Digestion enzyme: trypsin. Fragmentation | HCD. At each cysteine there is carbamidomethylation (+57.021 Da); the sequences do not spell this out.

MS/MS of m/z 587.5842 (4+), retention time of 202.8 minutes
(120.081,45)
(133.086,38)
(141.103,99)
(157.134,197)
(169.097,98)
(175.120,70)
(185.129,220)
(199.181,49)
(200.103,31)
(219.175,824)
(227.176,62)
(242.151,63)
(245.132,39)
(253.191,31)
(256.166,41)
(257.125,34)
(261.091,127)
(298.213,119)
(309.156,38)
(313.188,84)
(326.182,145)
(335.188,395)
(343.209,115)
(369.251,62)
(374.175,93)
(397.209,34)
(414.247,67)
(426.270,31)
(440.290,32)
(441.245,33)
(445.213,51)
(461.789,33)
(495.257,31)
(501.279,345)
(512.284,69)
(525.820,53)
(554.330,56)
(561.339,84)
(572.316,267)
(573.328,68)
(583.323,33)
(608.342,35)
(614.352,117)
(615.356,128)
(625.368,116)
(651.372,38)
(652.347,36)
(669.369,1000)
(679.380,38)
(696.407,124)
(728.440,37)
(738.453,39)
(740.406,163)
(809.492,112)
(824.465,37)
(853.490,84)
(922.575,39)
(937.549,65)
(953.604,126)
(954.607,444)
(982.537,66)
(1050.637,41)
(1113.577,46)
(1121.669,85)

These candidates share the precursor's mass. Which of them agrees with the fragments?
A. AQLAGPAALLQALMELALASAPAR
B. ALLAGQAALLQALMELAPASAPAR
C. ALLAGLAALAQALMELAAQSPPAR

B, sequence ALLAGQAALLQALMELAPASAPAR.

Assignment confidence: 99%
Peak labels: 175.120 y1 | 343.209 y3 | 414.247 y4 | 501.279 y5 | 572.316 y6 | 669.369 y7 | 335.188 y7^2 | 740.406 y8 | 853.490 y9 | 982.537 y10 | 1113.577 y11 | 185.129 b2 | 298.213 b3 | 369.251 b4 | 426.270 b5 | 554.330 b6 | 625.368 b7 | 696.407 b8 | 809.492 b9 | 922.575 b10 | 1050.637 b11 | 1121.669 b12 | 326.182 y3-NH3 | 652.347 y7-NH3 | 608.342 b7-NH3 | 679.380 b8-NH3 | 157.134 a2 | 141.103 int(AP-CO) | 169.097 int(AP) | 199.181 int(LL-CO) | 200.103 int(QA) | 227.176 int(LL) | 242.151 int(LQ) | 245.132 int(LM) | 256.166 int(AAL) | 257.125 int(AGQ) | 261.091 int(ME) | 313.188 int(LQA) | 374.175 int(LME) | 445.213 int(ALME) | 495.257 int(PASAPA)